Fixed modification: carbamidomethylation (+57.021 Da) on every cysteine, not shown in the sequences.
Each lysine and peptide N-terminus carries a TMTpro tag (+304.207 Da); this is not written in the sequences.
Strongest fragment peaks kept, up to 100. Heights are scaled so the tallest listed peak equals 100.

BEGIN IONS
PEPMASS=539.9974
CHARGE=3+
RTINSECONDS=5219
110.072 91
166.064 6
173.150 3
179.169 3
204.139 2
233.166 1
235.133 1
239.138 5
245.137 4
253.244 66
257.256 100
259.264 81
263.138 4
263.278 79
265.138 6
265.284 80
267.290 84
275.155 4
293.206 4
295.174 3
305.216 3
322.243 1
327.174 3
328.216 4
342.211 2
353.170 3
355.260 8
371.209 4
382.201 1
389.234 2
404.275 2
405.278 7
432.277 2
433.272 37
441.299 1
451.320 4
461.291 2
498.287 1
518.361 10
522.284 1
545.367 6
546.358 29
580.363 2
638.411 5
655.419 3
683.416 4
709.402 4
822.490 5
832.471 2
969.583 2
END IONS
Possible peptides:
  QIHILEEK - 99%
Calculated monoisotopic mass: 1616.9747 Da
Precursor mass error: -2.7 ppm
Intensity explained: 26%
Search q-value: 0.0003
Observed mass: 1616.970 Da
Order taken from the database: none
Fragment assignments:
mz,ion
110.072,imm(H)
305.216,tag ion
342.211,b3^2+
405.278,a1
433.272,b1
451.320,y1
518.361,a2
546.358,b2
580.363,y2
655.419,a3
683.416,b3
709.402,y3
822.490,y4

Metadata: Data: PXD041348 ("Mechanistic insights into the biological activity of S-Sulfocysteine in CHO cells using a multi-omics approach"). The sample analysed here came from Cricetulus griseus. Experimental condition: run type: fraction series; strain: CHO-K1 GS; material: cells; extract: tryptic peptides, high pH reversed-phase fraction; fraction: fraction 3. The digesting enzyme was trypsin. The instrument was timsTOF Pro.